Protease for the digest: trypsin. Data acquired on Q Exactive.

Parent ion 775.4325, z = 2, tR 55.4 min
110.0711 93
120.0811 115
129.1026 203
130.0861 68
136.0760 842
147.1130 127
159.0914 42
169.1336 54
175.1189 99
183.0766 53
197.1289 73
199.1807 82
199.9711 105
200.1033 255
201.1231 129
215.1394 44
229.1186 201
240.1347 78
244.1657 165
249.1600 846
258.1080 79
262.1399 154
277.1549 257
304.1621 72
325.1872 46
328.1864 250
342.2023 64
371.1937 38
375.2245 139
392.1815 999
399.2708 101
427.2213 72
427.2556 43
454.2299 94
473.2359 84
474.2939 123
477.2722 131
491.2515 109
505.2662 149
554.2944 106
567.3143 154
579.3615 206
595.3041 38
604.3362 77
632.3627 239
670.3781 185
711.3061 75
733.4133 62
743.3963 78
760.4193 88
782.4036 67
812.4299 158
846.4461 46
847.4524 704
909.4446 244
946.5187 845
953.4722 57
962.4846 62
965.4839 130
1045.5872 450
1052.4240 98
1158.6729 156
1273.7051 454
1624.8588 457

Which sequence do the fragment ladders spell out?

The 2+ precursor at m/z 775.4325 corresponds to a neutral mass of 1548.850 Da.

y series from the C-terminal end, starting value H2O + H+ (19.018):
y1 147.1130: +128.0952 = K
y2 262.1399: +115.0269 = D
y3 375.2245: +113.0846 = L/I
y4 474.2939: +99.0694 = V
y6 632.3627: +158.0688 = a gap (could be A + S, or G + T, in either order)
y7 760.4193: +128.0566 = Q
y8 847.4524: +87.0331 = S
y9 946.5187: +99.0663 = V
y10 1045.5872: +99.0685 = V
y11 1158.6729: +113.0857 = L/I
y12 1273.7051: +115.0322 = D
Remaining mass between the last y ion and MH+: 276.15 = a gap (could be L/I + Y, in either order)

b series (read from the N-terminus; start 1.007, a proton):
b2 277.1549: +276.1476 = a gap (could be L/I + Y, in either order)
b3 392.1815: +115.0266 = D
b4 505.2662: +113.0847 = L/I
b5 604.3362: +99.0700 = V

Partial sequence: <276.1476>DLVVSQ<158.0688>VLDK. I and L are not distinguished.

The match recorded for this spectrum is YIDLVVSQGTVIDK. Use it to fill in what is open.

Gap 276.1476 -> YI (276.147)
Gap 158.0688 -> GT (158.069)
The whole peptide comes to 1548.840 Da, against 1548.850 measured.

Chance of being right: 90%
Labelled peaks: b3 at 392.18, a2 at 249.16, y9 at 946.52, Y immonium at 136.08, y8 at 847.45, y12 at 1273.71, y10 at 1045.59, b2 at 277.15, DLV internal at 328.19, y6 at 632.36, y1-H2O at 129.10, ID internal at 229.12, y11 at 1158.67, y2 at 262.14, b4 at 505.27, y3 at 375.22, a4 at 477.27, TV internal at 201.12, y1 at 147.11, y4 at 474.29, y7 at 760.42, y7-NH3 at 743.40, b5 at 604.34, y1-NH3 at 130.09, IDL internal at 342.20, DLVV internal at 427.26